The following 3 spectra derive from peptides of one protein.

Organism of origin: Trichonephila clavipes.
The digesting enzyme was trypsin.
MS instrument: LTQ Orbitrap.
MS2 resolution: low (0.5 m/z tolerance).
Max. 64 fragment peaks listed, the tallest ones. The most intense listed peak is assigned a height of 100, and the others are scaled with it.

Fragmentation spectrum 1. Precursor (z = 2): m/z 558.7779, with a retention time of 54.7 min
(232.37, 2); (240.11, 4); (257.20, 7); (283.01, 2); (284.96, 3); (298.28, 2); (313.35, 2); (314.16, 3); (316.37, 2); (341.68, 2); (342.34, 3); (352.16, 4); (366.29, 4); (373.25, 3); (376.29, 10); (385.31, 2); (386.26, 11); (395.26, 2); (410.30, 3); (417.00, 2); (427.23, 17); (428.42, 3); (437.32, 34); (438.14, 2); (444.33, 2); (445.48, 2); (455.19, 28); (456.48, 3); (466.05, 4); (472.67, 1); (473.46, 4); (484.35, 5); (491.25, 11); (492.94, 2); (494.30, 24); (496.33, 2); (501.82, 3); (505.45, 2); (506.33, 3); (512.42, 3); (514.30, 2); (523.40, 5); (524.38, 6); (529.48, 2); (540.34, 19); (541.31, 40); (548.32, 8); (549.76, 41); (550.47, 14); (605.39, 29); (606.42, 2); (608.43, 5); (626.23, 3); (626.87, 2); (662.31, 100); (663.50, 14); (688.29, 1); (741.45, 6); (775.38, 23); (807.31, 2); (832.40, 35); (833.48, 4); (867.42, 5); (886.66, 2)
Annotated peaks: 257.20 -> a4 | 314.16 -> a5 | 342.34 -> b5 | 376.29 -> y4 | 427.23 -> a6 | 437.32 -> b6-H2O | 438.14 -> b6-H2O iso1 | 455.19 -> b6 | 484.35 -> a7 | 491.25 -> y5 | 494.30 -> b7-H2O | 501.82 -> y12²⁺ | 512.42 -> b7 | 541.31 -> a8 | 548.32 -> y6 | 549.76 -> p-H2O²⁺ | 605.39 -> y7 | 606.42 -> y7 iso1 | 608.43 -> b9-H2O | 626.23 -> b9 | 662.31 -> y8 | 663.50 -> y8 iso1 | 741.45 -> b10 | 775.38 -> y9 | 832.40 -> y10 | 833.48 -> y10 iso1 | 867.42 -> b12-H2O
Peptide matches:
1. GGGLGLGGGDGSGR: probable

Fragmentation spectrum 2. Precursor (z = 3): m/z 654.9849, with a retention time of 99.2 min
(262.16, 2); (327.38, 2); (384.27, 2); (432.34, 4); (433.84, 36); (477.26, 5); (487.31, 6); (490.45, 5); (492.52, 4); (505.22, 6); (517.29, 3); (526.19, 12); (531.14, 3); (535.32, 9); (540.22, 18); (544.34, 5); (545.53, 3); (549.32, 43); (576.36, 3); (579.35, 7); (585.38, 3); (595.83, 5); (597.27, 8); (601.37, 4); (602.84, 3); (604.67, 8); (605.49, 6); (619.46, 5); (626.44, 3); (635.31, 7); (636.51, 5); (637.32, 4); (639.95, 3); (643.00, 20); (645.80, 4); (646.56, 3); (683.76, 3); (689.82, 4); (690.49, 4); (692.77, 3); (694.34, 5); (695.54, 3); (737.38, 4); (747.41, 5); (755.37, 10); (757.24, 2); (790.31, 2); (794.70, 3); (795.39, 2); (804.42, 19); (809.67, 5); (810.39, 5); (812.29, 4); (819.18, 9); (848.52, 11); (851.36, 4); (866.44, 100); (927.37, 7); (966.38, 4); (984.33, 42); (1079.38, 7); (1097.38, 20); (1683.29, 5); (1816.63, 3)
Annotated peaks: 262.16 -> y2 | 384.27 -> b5 | 432.34 -> y4 | 433.84 -> y8²⁺ | 540.22 -> b14-H2O²⁺ | 549.32 -> b14²⁺ | 576.36 -> y11²⁺ | 579.35 -> y5 | 585.38 -> b8 | 595.83 -> y12-H2O²⁺ | 604.67 -> y12²⁺ | 626.44 -> b16-H2O²⁺ | 635.31 -> b16²⁺ | 683.76 -> b17-H2O²⁺ | 689.82 -> y14²⁺ | 692.77 -> b17²⁺ | 694.34 -> y6 | 737.38 -> b10-H2O | 755.37 -> b10 | 790.31 -> y17²⁺ | 812.29 -> b11 | 819.18 -> y18²⁺ | 848.52 -> y8-H2O | 851.36 -> b20²⁺ | 866.44 -> y8 | 927.37 -> b12 | 966.38 -> b13-H2O | 984.33 -> b13 | 1097.38 -> b14 | 1816.63 -> b21
Peptide matches:
1. GVGLGGGSGLGDGLDGDFGLDK: confident

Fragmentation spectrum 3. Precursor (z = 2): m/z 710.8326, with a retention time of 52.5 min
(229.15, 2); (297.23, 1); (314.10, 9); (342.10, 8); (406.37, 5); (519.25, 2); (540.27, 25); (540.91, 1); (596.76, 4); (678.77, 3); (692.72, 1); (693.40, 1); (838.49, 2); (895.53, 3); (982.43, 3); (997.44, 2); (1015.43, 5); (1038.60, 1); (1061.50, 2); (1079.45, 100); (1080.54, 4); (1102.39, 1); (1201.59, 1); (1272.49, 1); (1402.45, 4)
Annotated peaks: 229.15 -> b3 | 314.10 -> a4 | 342.10 -> b4 | 406.37 -> y4 | 519.25 -> y5 | 540.27 -> y11²⁺ | 596.76 -> y12²⁺ | 895.53 -> y9 | 982.43 -> y10 | 997.44 -> b11-H2O | 1015.43 -> b11 | 1061.50 -> y11-H2O | 1079.45 -> y11 | 1080.54 -> y11 iso1 | 1102.39 -> b12
Peptide matches:
1. GGNIPSGGM(ox)DISSGR: confident

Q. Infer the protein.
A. Spider silk-constituting element SpiCE-NMi1 (SpiCE-NMi1, A0A8X6WI55).

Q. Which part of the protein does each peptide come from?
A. GGNIPSGGMDISSGR (391-405), GVGLGGGSGLGDGLDGDFGLDK (1011-1032), GGGLGLGGGDGSGR (1046-1059).

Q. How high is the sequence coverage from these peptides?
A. 51 of the 1261 residues, or 4%.